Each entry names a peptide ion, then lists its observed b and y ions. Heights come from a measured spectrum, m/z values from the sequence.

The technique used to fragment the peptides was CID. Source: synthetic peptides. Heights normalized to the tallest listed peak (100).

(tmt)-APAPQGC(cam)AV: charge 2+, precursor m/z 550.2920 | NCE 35
469.297 (100.0) b3
631.287 (98.4) y6
694.409 (18.0) b5
799.377 (16.4) y8
911.461 (16.4) b7
301.207 (13.1) b1
406.175 (13.1) y4
189.123 (6.6) y2
349.154 (6.6) y3
751.430 (6.6) b6
534.234 (3.3) y5
398.260 (1.6) b2
702.324 (1.6) y7
982.498 (1.6) b8

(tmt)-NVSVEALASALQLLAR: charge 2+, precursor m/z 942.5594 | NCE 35
1126.694 (100.0) y11
829.462 (85.0) b6
758.425 (77.5) b5
1255.737 (65.0) y12
1441.837 (62.5) y14
344.213 (50.0) b1
871.536 (50.0) y8
784.504 (47.5) y7
1055.657 (47.5) y10
1013.583 (40.0) b8
1354.805 (40.0) y13
629.382 (32.5) b4
443.282 (30.0) b2
1100.615 (25.0) b9
1171.652 (25.0) b10
530.314 (20.0) b3
713.467 (15.0) y6
359.240 (12.5) y3
770.956 (7.5) y15^2
1525.879 (7.5) b13
1638.963 (7.5) b14
472.324 (5.0) y4
600.383 (5.0) y5
1710.000 (5.0) b15
628.372 (2.5) y12^2
721.422 (2.5) y14^2
1412.795 (2.5) b12
1540.906 (2.5) y15

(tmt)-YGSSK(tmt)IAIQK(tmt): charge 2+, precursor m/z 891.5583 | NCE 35
1165.698 (100.0) b7
1278.782 (97.9) b8
376.276 (83.5) y1
504.334 (82.5) y2
688.456 (82.5) y4
1406.841 (80.4) b9
1389.883 (71.1) y9
617.418 (70.1) y3
981.577 (61.9) b5
703.924 (56.7) b9^2
695.445 (54.6) y9^2
801.540 (51.6) y5
1094.661 (51.6) b6
624.319 (26.8) b4
1245.829 (24.7) y7
1158.797 (20.6) y6
639.895 (19.6) b8^2
1332.861 (18.6) y8
579.902 (17.5) y6^2
547.834 (15.5) b6^2
666.934 (13.4) y8^2
393.234 (11.3) b1
583.353 (9.3) b7^2
450.255 (5.2) b2
537.287 (5.2) b3
623.418 (2.1) y7^2

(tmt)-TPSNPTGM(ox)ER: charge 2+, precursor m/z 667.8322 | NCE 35
1004.447 (100.0) y9
331.218 (69.0) b1
629.346 (34.0) b4
1160.546 (18.0) b9
706.319 (14.0) y6
827.446 (7.0) b6
1031.503 (6.0) b8
502.727 (5.0) y9^2
884.468 (5.0) b7
304.162 (4.0) y2
515.303 (4.0) b3
726.398 (4.0) b5
508.218 (3.0) y4
820.362 (2.0) y7
454.201 (1.0) y8^2
907.394 (1.0) y8

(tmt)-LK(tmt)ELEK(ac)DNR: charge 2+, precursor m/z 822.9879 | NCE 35
1356.814 (100.0) b7
289.162 (38.0) y2
678.911 (38.0) b7^2
1071.681 (29.0) b5
574.294 (26.0) y4
651.864 (20.0) y8^2
735.932 (19.0) b8^2
829.555 (17.0) b3
816.421 (15.0) y6
1470.857 (15.0) b8
621.397 (14.0) b6^2
700.512 (13.0) b2
942.639 (8.0) b4
945.464 (8.0) y7
1241.787 (8.0) b6
1302.721 (8.0) y8
703.337 (6.0) y5
471.823 (4.0) b4^2
536.344 (4.0) b5^2
343.254 (3.0) b1
404.189 (2.0) y3
473.235 (2.0) y7^2

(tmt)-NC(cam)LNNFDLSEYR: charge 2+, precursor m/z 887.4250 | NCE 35
1107.509 (100.0) b7
667.341 (98.0) y5
338.182 (27.0) y2
1436.668 (25.0) b10
1220.593 (15.0) b8
845.414 (14.0) b5
731.371 (13.0) b4
504.244 (12.0) b2
1157.522 (12.0) y9
617.328 (11.0) b3
992.482 (11.0) b6
1430.637 (11.0) y11
1270.606 (9.0) y10
1043.479 (8.0) y8
344.213 (7.0) b1
782.368 (7.0) y6
929.436 (7.0) y7
1599.731 (7.0) b11
554.257 (6.0) y4
1307.625 (5.0) b9
467.225 (2.0) y3
715.822 (2.0) y11^2

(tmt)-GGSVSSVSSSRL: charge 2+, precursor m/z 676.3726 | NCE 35
610.825 (100.0) b11^2
803.446 (40.0) b7
890.478 (32.0) b8
530.314 (27.0) b4
704.378 (23.0) b6
822.432 (22.0) y8
617.346 (18.0) b5
431.245 (15.0) b3
648.367 (14.0) y6
1065.553 (12.0) y11
549.299 (11.0) y5
735.400 (11.0) y7
921.500 (11.0) y9
977.510 (10.0) b9
1064.542 (10.0) b10
287.192 (8.0) b1
1008.532 (6.0) y10
344.213 (5.0) b2
462.267 (5.0) y4
375.235 (4.0) y3
533.280 (4.0) y11^2
461.254 (3.0) y9^2
368.203 (2.0) y7^2
504.770 (2.0) y10^2
288.203 (1.0) y2

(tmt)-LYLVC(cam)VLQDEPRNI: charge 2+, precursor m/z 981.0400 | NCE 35
499.299 (100.0) y4
1333.739 (75.0) b9
728.385 (68.8) y12^2
628.341 (56.2) y5
619.402 (50.0) b3
878.501 (50.0) b5
1243.610 (43.8) y10
718.470 (37.5) b4
1462.781 (37.5) b10
506.318 (31.2) b2
858.471 (31.2) b12^2
1090.653 (31.2) b7
1342.678 (31.2) y11
622.309 (25.0) y10^2
871.427 (25.0) y7
915.493 (25.0) b13^2
1455.762 (25.0) y12
1618.826 (25.0) y13
343.254 (18.8) b1
743.368 (12.5) y6
1083.579 (12.5) y9
1218.712 (12.5) b8

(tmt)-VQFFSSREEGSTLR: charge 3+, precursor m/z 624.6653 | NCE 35
792.896 (100.0) b12^2
604.366 (66.0) b3
772.379 (55.0) y13^2
533.304 (48.0) y5
670.346 (45.0) b9^2
849.438 (42.0) b13^2
791.389 (33.0) y7
662.347 (28.0) y6
605.825 (26.0) b8^2
751.434 (26.0) b4
457.297 (22.0) b2
541.303 (21.0) b7^2
742.373 (20.0) b11^2
838.466 (16.0) b5
698.857 (15.0) b10^2
329.239 (13.0) b1
708.349 (12.0) y12^2
561.281 (7.0) y10^2
517.765 (6.0) y9^2
476.283 (5.0) y4
634.815 (4.0) y11^2
925.498 (4.0) b6
288.203 (3.0) y2
389.251 (3.0) y3
474.249 (2.0) y8^2
175.119 (1.0) y1
267.156 (1.0) y5^2